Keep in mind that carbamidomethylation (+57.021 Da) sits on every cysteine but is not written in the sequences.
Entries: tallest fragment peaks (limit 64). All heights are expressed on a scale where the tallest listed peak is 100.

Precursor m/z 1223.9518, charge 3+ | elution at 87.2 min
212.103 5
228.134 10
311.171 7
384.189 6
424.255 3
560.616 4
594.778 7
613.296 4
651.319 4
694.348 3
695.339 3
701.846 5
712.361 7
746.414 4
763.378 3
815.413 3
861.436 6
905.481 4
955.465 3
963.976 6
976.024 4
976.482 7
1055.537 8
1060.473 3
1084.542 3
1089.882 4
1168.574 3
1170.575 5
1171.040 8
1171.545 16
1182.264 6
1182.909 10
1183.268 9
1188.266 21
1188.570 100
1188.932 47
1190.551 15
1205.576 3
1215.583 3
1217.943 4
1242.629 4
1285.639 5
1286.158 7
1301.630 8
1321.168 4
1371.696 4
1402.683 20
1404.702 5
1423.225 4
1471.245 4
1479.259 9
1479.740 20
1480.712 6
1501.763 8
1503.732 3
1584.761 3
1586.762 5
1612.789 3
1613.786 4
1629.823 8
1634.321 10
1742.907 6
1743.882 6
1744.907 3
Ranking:
1. INSSPNVNTTASGVEDLNIIQVTIPDDDNERLSK selected as M+1: highly likely, 90%
Mods: none
Explained intensity: 54%
Cleavages seen: 16 of 33
Protein's organism: Homo sapiens
Precursor neutral mass: 3668.834 Da (M+1 peak)
Order not shown by the fragments: I1-N2, P5-N6, N8-T9, S12-I19, P25-D26, N29-K34
Fragment assignments:
212.103 5 PN internal
228.134 10 b2
311.171 7 PNV internal
384.189 6 b4-H2O
424.255 3 ?
560.616 4 ?
594.778 7 y10^2+
613.296 4 b6
651.319 4 y11^2+
694.348 3 b7-H2O
695.339 3 b7-NH3
701.846 5 y12^2+
712.361 7 b7
746.414 4 y6
763.378 3 ?
815.413 3 y14^2+
861.436 6 y7
905.481 4 ?
955.465 3 ?
963.976 6 ?
976.024 4 ?
976.482 7 y8
1055.537 8 ?
1060.473 3 ?
1084.542 3 ?
1089.882 4 ?
1168.574 3 b12-H2O
1170.575 5 ?
1171.040 8 ?
1171.545 16 y10-NH3
1182.264 6 ?
1182.909 10 ?
1183.268 9 ?
1188.266 21 ?
1188.570 100 y10
1188.932 47 ?
1190.551 15 ?
1205.576 3 ?
1215.583 3 ?
1217.943 4 parent-NH3^3+
1242.629 4 ?
1285.639 5 y23^2+
1286.158 7 ?
1301.630 8 y11
1321.168 4 y24^2+
1371.696 4 y25^2+
1402.683 20 y12
1404.702 5 ?
1423.225 4 ?
1471.245 4 ?
1479.259 9 y27^2+
1479.740 20 ?
1480.712 6 ?
1501.763 8 y13
1503.732 3 ?
1584.761 3 ?
1586.762 5 ?
1612.789 3 y14-NH3
1613.786 4 y14-NH3 13C
1629.823 8 y14
1634.321 10 y30^2+
1742.907 6 y15
1743.882 6 ?
1744.907 3 ?

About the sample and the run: Organism of origin: Homo sapiens. Experimental condition: strain: NB4; material: cells; medium: RPMI-1640; method: label-free nanoLC-MS/MS, Q Exactive, Top10 HCD. The peptides result from digestion with trypsin. Ions fragmented via HCD.